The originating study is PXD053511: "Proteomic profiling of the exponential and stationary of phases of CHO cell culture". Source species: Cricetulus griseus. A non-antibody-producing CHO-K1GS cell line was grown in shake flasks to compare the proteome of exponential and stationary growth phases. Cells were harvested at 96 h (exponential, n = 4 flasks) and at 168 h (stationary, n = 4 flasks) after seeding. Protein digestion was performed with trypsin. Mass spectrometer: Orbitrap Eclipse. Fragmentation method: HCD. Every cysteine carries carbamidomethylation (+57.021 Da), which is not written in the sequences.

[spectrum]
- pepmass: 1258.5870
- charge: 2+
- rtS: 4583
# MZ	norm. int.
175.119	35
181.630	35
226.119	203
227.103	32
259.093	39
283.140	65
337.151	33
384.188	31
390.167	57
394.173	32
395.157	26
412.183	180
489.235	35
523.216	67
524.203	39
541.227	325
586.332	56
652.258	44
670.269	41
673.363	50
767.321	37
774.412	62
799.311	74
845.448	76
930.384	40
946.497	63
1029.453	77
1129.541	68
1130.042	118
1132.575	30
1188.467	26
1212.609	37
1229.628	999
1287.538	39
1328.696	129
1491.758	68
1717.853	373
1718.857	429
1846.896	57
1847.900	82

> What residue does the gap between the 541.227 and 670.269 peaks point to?
Measured gap 129.042 versus residue mass 129.043: a match to glutamate (E).

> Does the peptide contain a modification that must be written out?
Negative.

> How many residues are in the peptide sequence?
It has 23 residues.

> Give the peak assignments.
y1 = 175.12; y6 = 586.33; y7 = 673.36; y8 = 774.41; y9 = 845.45; y10 = 946.50; y11 = 1132.58; y12 = 1229.63; y13 = 1328.70; y14 = 1491.76; y16 = 1717.85; y17 = 1846.90; y21 2+ = 1129.54; b2 = 259.09; b5 = 541.23; b6 = 670.27; b7 = 799.31; b10 = 1188.47; b11 = 1287.54; y12-NH3 = 1212.61; b5-H2O = 523.22; b5-NH3 = 524.20; b6-H2O = 652.26; internal PQ = 226.12; internal EP = 227.10; internal PQG = 283.14; internal PEY = 390.17; internal EPQG = 412.18; internal PEYV = 489.24; y21 2+ M+1 = 1130.04; y16 M+1 = 1718.86; y17 M+1 = 1847.90

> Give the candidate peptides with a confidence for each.
1) EEPQGEEPEYVPWTATSGPSGIR [0.98]